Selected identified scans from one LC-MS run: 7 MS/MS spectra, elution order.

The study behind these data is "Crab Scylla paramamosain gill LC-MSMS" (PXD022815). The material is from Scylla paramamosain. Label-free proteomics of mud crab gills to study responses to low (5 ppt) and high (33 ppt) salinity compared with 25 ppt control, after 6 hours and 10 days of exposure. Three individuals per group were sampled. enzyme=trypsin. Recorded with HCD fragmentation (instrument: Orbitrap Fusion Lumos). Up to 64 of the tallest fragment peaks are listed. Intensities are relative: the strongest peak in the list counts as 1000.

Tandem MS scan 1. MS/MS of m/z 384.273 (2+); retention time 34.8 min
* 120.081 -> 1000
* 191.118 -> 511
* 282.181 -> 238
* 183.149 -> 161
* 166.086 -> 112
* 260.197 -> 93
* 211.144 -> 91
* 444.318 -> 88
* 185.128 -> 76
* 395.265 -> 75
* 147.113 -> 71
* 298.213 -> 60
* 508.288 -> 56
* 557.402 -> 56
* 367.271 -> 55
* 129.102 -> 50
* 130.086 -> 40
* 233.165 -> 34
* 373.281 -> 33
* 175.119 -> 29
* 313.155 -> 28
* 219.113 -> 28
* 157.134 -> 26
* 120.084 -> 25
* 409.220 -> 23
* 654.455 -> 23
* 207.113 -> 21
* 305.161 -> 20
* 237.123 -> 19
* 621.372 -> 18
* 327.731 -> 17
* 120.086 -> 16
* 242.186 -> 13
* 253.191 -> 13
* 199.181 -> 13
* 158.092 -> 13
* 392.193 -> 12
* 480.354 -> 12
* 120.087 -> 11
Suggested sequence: IPIALLK
Match confidence: very high
Annotated peaks: 129.102 = y(1)-H2O; 130.086 = y(1)-NH3; 147.113 = y(1); 183.149 = a(2); 211.144 = b(2); 242.186 = y(2)-H2O; 260.197 = y(2); 282.181 = PIA internal; 298.213 = IAL internal; 327.731 = y(6)^2+; 367.271 = a(4); 373.281 = y(3); 395.265 = b(4); 444.318 = y(4); 557.402 = y(5); 654.455 = y(6)

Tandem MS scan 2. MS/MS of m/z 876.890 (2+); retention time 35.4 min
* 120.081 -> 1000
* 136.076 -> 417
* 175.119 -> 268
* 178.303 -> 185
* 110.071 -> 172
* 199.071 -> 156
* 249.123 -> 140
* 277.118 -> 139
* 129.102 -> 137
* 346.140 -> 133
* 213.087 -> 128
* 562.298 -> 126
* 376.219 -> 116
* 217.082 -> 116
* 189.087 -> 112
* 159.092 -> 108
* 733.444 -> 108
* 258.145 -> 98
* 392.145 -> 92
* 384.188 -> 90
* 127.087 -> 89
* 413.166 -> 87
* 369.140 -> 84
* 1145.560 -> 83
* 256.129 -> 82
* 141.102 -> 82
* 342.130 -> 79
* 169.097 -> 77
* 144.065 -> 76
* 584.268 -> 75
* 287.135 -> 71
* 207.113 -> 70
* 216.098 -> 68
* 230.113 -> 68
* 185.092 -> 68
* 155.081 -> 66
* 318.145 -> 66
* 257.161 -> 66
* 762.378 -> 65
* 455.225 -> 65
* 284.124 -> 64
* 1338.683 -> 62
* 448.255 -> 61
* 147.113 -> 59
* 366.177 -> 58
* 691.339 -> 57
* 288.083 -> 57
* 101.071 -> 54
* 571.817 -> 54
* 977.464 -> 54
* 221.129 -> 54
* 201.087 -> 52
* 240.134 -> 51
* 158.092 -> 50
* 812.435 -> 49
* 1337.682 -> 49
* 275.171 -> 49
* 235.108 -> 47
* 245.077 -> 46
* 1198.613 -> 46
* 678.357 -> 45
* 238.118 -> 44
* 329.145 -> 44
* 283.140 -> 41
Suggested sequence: DTFEDPASQAEWTQK
Match confidence: very high
Annotated peaks: 101.071 = immonium Q; 120.081 = immonium F; 129.102 = y(1)-H2O; 147.113 = y(1); 159.092 = immonium W; 189.087 = a(2); 199.071 = b(2)-H2O; 217.082 = b(2); 238.118 = PAS-H2O internal; 256.129 = PAS internal; 257.161 = y(2)-H2O; 258.145 = y(2)-NH3; 275.171 = y(2); 284.124 = DPA internal; 287.135 = ASQ internal; 329.145 = QAE internal; 342.130 = EDP internal; 346.140 = b(3)-H2O; 376.219 = y(3); 384.188 = PASQ internal; 392.145 = FED internal; 413.166 = EDPA internal; 455.225 = PASQA internal; 562.298 = y(4); 584.268 = PASQAE internal; 691.339 = y(5); 762.378 = y(6); 977.464 = y(8); 1145.560 = y(10)

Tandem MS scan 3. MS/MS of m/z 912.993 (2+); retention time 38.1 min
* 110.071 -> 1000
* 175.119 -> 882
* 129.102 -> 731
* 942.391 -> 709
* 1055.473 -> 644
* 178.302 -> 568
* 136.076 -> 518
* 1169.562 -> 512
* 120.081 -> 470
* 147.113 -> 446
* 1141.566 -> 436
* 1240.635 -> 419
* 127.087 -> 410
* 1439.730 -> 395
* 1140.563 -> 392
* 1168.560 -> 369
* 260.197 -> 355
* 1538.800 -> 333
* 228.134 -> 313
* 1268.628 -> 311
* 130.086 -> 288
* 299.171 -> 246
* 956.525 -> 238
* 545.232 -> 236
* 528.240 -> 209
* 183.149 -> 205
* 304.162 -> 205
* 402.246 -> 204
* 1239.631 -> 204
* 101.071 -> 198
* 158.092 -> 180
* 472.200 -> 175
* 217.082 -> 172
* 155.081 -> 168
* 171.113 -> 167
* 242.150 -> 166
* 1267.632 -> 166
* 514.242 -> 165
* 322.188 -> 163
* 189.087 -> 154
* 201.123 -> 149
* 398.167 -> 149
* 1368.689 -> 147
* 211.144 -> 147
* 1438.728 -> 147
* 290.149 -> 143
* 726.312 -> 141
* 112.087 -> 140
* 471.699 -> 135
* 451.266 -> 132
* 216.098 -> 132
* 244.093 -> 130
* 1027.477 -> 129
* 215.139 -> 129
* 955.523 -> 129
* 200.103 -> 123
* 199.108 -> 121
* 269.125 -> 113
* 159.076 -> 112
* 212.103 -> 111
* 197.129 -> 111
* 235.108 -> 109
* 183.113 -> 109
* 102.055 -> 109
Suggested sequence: SEGDRPGNELIVQAVLK
Match confidence: very high
Annotated peaks: 101.071 = immonium Q; 102.055 = immonium E; 112.087 = immonium R-NH3; 129.102 = y(1)-H2O; 130.086 = y(1)-NH3; 147.113 = y(1); 189.087 = a(2); 217.082 = b(2); 260.197 = y(2); 269.125 = PGN internal; 299.171 = VQA internal; 398.167 = PGNE internal; 471.699 = b(9)^2+; 528.240 = b(10)^2+; 545.232 = b(5); 942.391 = b(9); 1027.477 = a(10); 1055.473 = b(10); 1140.563 = a(11); 1141.566 = a(11) 13C; 1168.560 = b(11); 1169.562 = b(11) 13C; 1239.631 = a(12); 1267.632 = b(12)

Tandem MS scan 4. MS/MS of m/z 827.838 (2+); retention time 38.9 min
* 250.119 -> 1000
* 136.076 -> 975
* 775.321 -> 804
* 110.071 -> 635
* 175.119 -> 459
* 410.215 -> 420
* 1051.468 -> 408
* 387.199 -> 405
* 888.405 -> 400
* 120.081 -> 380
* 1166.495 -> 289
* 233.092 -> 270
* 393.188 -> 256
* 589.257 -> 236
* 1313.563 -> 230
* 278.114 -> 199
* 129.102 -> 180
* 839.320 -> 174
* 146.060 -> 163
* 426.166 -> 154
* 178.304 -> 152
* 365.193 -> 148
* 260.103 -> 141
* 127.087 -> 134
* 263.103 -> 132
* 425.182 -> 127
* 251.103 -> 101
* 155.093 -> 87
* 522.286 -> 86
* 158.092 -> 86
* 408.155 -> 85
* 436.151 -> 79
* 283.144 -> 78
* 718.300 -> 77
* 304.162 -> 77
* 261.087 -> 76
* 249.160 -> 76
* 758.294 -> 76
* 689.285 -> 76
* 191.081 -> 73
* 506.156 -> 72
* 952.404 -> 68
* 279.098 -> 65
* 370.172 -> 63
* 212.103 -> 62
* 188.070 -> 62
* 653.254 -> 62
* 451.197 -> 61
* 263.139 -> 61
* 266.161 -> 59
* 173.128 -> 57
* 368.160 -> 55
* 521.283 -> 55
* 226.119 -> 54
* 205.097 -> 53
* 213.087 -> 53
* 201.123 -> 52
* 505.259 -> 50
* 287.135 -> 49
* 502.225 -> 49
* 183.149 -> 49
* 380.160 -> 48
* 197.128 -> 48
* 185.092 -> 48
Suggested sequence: NYFDYIGESDM(+15.99)ER
Match confidence: very high
Annotated peaks: 120.081 = immonium F; 136.076 = immonium Y; 158.092 = y(1)-NH3; 175.119 = y(1); 250.119 = a(2); 260.103 = b(2)-H2O; 261.087 = b(2)-NH3; 278.114 = b(2); 287.135 = y(2)-NH3; 304.162 = y(2); 387.199 = y(3)-CH4SO; 408.155 = b(3)-NH3; 425.182 = b(3); 426.166 = YFD internal; 451.197 = y(3); 502.225 = y(4)-CH4SO; 589.257 = y(5)-CH4SO; 653.254 = y(5); 689.285 = y(11)^2+; 718.300 = y(6)-CH4SO; 775.321 = y(7)-CH4SO; 839.320 = y(7); 888.405 = y(8)-CH4SO; 952.404 = y(8); 1051.468 = y(9)-CH4SO; 1166.495 = y(10)-CH4SO; 1313.563 = y(11)-CH4SO

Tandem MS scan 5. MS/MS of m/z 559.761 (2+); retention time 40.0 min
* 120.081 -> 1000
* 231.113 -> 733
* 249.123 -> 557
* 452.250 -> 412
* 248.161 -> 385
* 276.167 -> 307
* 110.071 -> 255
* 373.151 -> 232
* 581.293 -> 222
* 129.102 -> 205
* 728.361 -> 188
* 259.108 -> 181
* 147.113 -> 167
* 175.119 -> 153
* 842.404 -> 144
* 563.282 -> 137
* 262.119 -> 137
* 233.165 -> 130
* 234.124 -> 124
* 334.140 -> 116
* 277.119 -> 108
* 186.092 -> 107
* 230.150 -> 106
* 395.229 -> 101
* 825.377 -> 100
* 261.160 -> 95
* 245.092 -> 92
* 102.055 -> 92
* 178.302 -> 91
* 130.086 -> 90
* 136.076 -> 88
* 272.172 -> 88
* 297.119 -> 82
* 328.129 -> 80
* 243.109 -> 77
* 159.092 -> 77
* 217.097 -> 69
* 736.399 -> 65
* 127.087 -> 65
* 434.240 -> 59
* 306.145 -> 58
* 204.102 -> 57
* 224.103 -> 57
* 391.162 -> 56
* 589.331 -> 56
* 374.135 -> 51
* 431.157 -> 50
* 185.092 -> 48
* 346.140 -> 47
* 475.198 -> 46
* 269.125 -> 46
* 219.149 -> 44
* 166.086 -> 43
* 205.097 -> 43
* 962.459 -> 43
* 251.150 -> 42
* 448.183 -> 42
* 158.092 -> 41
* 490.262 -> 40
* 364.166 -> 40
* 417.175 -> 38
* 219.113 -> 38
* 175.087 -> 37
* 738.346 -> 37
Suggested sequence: EFNFEGFTK
Match confidence: very high
Annotated peaks: 102.055 = a(1); 120.081 = immonium F; 129.102 = y(1)-H2O; 130.086 = y(1)-NH3; 147.113 = y(1); 205.097 = GF internal; 230.150 = y(2)-H2O; 234.124 = FN-CO internal; 248.161 = y(2); 249.123 = a(2); 259.108 = b(2)-H2O; 262.119 = FN internal; 277.119 = b(2); 306.145 = GFT internal; 334.140 = FEG internal; 373.151 = b(3)-H2O; 374.135 = b(3)-NH3; 391.162 = b(3); 395.229 = y(3); 434.240 = y(4)-H2O; 448.183 = NFEG internal; 452.250 = y(4); 563.282 = y(5)-H2O; 581.293 = y(5); 728.361 = y(6); 825.377 = y(7)-NH3; 842.404 = y(7)

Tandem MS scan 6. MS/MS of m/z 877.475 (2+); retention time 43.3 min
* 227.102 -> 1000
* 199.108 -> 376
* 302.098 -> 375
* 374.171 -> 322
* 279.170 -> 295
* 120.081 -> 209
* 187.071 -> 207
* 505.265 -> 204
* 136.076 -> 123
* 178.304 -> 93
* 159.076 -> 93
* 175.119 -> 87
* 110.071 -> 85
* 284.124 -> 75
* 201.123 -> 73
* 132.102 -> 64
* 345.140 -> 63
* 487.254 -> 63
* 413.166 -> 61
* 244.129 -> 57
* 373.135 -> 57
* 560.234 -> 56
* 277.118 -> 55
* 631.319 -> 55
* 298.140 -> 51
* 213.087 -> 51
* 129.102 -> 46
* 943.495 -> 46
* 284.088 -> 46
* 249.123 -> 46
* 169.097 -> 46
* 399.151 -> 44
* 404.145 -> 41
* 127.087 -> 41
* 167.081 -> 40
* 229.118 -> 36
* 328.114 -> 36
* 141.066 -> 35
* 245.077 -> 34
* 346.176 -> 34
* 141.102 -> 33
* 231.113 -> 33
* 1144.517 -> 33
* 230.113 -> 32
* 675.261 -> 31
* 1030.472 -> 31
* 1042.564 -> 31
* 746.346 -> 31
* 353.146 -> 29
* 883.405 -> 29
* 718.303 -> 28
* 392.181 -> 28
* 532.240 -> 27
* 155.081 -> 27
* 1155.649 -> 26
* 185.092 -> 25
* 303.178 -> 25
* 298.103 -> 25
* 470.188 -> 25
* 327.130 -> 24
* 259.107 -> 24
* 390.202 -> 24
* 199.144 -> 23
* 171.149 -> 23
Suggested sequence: VVEEAALVVQNIGEQR
Match confidence: high
Annotated peaks: 171.149 = a(2); 175.119 = y(1); 199.144 = b(2); 303.178 = y(2); 943.495 = y(8); 1042.564 = y(9); 1155.649 = y(10)

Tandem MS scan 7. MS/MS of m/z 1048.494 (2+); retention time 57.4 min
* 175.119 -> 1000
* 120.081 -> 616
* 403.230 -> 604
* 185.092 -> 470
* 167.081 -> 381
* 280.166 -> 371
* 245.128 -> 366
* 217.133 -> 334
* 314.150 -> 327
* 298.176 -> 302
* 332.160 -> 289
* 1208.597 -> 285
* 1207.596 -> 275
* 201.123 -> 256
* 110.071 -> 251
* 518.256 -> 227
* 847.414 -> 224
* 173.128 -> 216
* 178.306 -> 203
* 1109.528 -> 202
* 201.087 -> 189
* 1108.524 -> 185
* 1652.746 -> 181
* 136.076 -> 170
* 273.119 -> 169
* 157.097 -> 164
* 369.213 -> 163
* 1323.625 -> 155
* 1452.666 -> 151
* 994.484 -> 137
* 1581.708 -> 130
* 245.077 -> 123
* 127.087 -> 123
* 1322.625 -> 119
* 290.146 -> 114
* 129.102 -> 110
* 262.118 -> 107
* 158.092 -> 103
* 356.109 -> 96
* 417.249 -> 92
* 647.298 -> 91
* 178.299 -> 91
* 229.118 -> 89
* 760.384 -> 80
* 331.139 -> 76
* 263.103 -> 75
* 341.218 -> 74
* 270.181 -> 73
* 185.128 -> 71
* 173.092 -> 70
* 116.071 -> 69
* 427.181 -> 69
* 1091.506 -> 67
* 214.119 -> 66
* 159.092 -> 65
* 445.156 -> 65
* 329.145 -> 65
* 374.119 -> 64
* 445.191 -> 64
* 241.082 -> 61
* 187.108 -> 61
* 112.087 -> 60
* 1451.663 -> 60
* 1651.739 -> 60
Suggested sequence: FPSLAEEDVNFSIEDIDR
Match confidence: very high
Annotated peaks: 112.087 = immonium R-NH3; 120.081 = immonium F; 157.097 = PS-CO internal; 158.092 = y(1)-NH3; 167.081 = PS-H2O internal; 173.092 = AE-CO internal; 173.128 = SL-CO internal; 175.119 = y(1); 185.092 = PS internal; 185.128 = LA internal; 201.087 = AE internal; 201.123 = SL internal; 214.119 = VN internal; 217.133 = a(2); 229.118 = DI internal; 245.077 = ED internal; 245.128 = b(2); 262.118 = NF internal; 273.119 = y(2)-NH3; 280.166 = PSL-H2O internal; 290.146 = y(2); 298.176 = PSL internal; 314.150 = b(3)-H2O; 329.145 = DVN internal; 332.160 = b(3); 356.109 = EED-H2O internal; 369.213 = PSLA internal; 374.119 = EED internal; 403.230 = y(3); 445.156 = AEED internal; 445.191 = SIED internal; 518.256 = y(4); 647.298 = y(5); 760.384 = y(6); 847.414 = y(7); 994.484 = y(8); 1091.506 = y(9)-NH3; 1108.524 = y(9); 1109.528 = y(9) 13C; 1207.596 = y(10); 1208.597 = y(10) 13C; 1322.625 = y(11); 1323.625 = y(11) 13C; 1451.663 = y(12); 1651.739 = y(14)